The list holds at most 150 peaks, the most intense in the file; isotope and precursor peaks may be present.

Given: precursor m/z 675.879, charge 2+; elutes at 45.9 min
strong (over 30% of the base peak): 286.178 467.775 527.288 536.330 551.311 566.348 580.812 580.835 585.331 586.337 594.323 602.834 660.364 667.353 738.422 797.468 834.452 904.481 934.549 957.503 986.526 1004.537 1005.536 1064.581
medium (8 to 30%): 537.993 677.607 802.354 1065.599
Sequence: TAIMHLVHTISK [99%]
Calculated mass: 1349.7489 Da | Matched intensity: 45% | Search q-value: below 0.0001 | Neutral mass: 1349.743 Da
Matched peaks: 286.178 b3, 467.775 y8^2, 580.835 y10-H2O^2, 585.331 y5, 602.834 b11^2, 667.353 b6, 934.549 y8, 986.526 b9-H2O, 1004.537 b9, 1005.536 b9 iso1, 1065.599 y9

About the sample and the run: Sample source (organism): Flavobacterium johnsoniae. Sample details: medium: CYE medium. enzyme=trypsin. Data acquired on timsTOF Pro.